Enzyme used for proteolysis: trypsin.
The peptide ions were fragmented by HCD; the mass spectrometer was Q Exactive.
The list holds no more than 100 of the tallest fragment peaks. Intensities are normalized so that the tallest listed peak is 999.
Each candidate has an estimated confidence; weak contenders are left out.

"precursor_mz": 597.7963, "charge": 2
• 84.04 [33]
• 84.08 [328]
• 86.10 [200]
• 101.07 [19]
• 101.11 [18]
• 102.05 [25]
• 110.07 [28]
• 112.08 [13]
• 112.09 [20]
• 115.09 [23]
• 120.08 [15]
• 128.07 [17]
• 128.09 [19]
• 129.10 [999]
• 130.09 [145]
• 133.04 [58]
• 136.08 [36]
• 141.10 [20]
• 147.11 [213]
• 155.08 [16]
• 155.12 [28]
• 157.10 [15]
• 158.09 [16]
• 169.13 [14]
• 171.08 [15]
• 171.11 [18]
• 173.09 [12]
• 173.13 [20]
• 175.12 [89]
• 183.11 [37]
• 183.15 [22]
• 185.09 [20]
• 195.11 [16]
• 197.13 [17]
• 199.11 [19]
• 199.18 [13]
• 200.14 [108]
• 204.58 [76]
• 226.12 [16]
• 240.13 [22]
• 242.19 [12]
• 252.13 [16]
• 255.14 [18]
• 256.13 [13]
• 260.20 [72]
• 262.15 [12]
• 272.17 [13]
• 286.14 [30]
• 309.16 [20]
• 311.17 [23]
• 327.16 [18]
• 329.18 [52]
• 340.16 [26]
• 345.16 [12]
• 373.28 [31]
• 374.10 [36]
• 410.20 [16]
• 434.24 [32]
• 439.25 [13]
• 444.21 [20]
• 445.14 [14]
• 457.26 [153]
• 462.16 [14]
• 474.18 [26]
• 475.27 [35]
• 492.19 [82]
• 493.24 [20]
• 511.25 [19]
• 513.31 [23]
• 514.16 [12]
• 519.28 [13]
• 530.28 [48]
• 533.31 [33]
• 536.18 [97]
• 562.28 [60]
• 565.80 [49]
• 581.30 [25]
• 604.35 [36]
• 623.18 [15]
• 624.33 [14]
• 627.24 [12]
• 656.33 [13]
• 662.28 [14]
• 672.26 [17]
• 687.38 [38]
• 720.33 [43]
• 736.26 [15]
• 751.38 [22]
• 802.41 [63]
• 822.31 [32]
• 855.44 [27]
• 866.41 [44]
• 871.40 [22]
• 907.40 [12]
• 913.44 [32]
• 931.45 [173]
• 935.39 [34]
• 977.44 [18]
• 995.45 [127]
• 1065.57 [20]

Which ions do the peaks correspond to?
immonium K-NH3 84.08
immonium L/I 86.10
immonium K 101.11
y1-H2O+ 129.10
y1-NH3+ 130.09
immonium C(cam) 133.04
y1+ 147.11
b2-NH3+ 183.11
b2+ 200.14
y2-H2O+ 242.19
y2+ 260.20
b3-H2O+ 311.17
b3+ 329.18
AC[+57.0215]L internal 345.16
y3+ 373.28
b4+ 444.21
M[+15.9949]AC[+57.0215]L internal 492.19
y9-CH4SO++ 530.28
y4+ 533.31
y9++ 562.28
precursor-CH4SO++ 565.80
y5+ 604.35
b6+ 662.28
y6-CH4SO+ 687.38
y6+ 751.38
y7-CH4SO+ 802.41
b7+ 822.31
y7+ 866.41
b8-CH4SO+ 871.40
a8+ 907.40
y8-CH4SO+ 931.45
b8+ 935.39
y8-H2O+ 977.44
y8+ 995.45

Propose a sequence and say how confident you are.
AKQ[+0.9840]DM[+15.9949]AC[+57.0215]LLK (99%)

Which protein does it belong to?
Keratin, type II cuticular Hb1 (Krt81, Q9ERE2), residues 378 to 387; it is shared, with other genes numbering 5.

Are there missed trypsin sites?
The number of missed sites is 1: after K2.

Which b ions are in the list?
b2, b3, b4, b6, b7 and b8.